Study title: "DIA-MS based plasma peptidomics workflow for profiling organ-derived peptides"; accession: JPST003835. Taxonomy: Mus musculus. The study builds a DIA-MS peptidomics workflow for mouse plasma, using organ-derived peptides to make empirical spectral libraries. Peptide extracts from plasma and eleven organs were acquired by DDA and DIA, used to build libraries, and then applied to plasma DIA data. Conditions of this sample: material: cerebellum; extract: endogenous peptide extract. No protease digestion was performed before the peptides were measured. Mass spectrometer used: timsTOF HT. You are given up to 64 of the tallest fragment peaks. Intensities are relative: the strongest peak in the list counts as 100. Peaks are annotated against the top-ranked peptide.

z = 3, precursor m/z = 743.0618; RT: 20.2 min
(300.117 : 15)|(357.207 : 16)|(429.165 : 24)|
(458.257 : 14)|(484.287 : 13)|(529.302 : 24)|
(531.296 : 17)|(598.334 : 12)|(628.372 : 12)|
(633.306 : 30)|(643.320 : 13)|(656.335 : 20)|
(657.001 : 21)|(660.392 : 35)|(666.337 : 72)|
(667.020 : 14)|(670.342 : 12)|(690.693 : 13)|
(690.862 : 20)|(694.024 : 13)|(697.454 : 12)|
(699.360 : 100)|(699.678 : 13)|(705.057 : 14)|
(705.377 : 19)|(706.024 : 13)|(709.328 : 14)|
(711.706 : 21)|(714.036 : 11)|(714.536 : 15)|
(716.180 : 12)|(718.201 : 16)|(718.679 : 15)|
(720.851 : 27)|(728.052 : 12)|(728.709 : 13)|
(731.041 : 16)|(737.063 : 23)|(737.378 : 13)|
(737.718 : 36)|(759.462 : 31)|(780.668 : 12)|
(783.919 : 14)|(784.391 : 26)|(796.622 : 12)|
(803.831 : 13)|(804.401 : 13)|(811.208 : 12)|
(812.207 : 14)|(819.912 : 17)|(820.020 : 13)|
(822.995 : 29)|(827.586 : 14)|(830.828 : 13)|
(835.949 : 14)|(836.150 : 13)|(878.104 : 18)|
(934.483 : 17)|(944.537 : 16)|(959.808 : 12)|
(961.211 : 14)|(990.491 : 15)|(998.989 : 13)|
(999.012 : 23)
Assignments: 660.392 y6 | 759.462 y7 | 633.306 b12-H2O++ | 784.391 b15++ | 429.165 b4 | 737.063 prec-H2O+++ | 705.377 y20+++ | 819.912 b16++ | 934.483 b18++ | 944.537 y9 | 300.117 b3 | 990.491 b19-NH3++ | 835.949 y16++ | 998.989 b19++ | 737.378 prec-NH3+++
Match: [+42.0106]-ADAEKNAVAEKNNAVATKEVL (90%)
Calculated mass: 2226.1492 Da
Precursor mass error: +6.5 ppm
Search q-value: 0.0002
Taxon: Mus musculus
Precursor neutral mass: 2226.164 Da
Order not fixed by the main ion series: D2-A3, N6-N12, N13-A14, T17-K18, V20-L21